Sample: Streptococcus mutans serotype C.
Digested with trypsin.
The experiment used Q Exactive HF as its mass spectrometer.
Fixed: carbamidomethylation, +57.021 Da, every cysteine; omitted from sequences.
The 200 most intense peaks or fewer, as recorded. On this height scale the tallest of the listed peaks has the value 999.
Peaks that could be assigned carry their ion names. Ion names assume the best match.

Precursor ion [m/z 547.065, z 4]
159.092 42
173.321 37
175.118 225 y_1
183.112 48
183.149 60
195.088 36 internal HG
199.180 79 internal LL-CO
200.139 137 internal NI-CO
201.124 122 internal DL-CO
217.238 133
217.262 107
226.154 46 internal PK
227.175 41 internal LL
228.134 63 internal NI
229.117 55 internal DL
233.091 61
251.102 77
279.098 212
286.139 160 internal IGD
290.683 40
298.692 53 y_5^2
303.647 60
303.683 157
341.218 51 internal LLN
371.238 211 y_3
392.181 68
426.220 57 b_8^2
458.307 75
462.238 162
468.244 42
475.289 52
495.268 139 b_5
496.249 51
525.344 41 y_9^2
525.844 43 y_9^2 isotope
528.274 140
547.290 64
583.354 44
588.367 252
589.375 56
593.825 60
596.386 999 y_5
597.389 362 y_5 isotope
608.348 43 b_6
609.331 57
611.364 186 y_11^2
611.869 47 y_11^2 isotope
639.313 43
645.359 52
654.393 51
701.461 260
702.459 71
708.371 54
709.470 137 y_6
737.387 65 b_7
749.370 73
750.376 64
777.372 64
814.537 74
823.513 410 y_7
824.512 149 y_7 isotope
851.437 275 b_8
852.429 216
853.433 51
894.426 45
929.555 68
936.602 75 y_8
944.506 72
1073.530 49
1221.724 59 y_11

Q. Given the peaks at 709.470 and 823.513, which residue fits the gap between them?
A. The distance between the peaks is 114.043, which fits the residue mass of asparagine (N), 114.043.

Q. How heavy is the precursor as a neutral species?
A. Multiplying (m/z − 1.00728) by 4 gives a neutral mass of 2184.231 Da.

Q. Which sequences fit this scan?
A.
1. KTHGAIENIGDLLNIPKPVR, 0.99

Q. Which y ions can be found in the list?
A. y1, y3, y5, y6, y7, y8, y9 and y11.

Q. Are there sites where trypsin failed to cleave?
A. No cut occurred after K1, so the count is 1.

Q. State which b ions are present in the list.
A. b5, b6, b7 and b8.

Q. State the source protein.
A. UvrABC system protein C (uvrC, Q8CWX4), residues 361 to 380.